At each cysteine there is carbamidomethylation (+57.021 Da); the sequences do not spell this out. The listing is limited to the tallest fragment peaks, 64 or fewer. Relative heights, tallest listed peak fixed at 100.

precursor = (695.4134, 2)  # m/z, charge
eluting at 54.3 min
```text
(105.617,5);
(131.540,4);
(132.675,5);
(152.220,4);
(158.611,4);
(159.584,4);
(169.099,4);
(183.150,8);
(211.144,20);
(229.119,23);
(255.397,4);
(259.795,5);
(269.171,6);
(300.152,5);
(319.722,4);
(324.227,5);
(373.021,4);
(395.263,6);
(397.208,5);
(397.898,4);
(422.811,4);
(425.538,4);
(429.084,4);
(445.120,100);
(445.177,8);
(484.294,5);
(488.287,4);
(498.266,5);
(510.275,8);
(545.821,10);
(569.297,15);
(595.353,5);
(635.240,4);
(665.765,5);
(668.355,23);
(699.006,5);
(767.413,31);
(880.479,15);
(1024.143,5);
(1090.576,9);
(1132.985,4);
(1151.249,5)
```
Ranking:
#1 LDAPLIVVATQGGK(+8) (very high)
Chemical formula: C56[13C]6H108N14[15N]2O19
Theoretical neutral mass: 1388.8119 Da
Mass error: +0.3 ppm
Explained intensity: 36%
Bonds covered: 9 of 13
Source protein: Pyruvate kinase I (pykF, P0AD62)
Residues: 369-382
Measured neutral mass: 1388.812 Da
Stretches of unproven order: L1-D2, T10-Q11, G12-K14
Fragment matches:
767.41: y8+
668.36: y7+
229.12: b2+
569.30: y6+
545.82: y11++
510.28: b5+
269.17: y3+
395.26: internal-APLI
324.23: internal-PLI
300.15: b3+
397.21: b4+
498.27: y5+
488.29: y10-H2O++

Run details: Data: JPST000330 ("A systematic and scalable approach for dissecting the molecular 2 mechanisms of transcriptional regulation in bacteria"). Derived from Escherichia coli. The peptides result from digestion with trypsin. For these measurements the instrument was LTQ Orbitrap Elite and fragmentation was done by HCD.